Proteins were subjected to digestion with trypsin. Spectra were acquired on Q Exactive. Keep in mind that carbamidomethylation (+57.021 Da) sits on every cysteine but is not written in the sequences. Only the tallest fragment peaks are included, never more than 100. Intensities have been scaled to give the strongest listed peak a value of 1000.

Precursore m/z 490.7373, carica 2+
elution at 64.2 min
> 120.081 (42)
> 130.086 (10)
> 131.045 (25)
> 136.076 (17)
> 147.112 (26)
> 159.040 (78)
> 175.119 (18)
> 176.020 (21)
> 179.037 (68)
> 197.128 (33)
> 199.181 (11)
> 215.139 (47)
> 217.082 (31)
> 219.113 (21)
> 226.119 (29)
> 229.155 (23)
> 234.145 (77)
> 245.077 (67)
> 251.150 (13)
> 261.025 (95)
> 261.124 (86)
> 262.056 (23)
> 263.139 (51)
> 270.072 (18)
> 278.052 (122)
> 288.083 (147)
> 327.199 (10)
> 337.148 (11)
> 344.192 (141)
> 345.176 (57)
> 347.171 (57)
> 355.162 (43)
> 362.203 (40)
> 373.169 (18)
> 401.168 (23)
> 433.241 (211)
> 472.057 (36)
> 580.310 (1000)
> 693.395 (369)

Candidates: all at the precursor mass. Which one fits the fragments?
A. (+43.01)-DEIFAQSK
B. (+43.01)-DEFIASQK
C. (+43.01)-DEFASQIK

(+43.01)-DEIFAQSK, option A. b and y ions that find a matching peak: 9 for A, 6 for B and 4 for C.

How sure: highly likely, 85%
Peak identities: 120.081 F immonium | 130.086 y1-NH3 | 131.045 a1 | 147.112 y1 | 159.040 b1 | 219.113 FA internal | 234.145 y2 | 270.072 b2-H2O | 288.083 b2 | 344.192 y3-H2O | 345.176 y3-NH3 | 347.171 FAQ internal | 362.203 y3 | 373.169 a3 | 401.168 b3 | 433.241 y4 | 580.310 y5 | 693.395 y6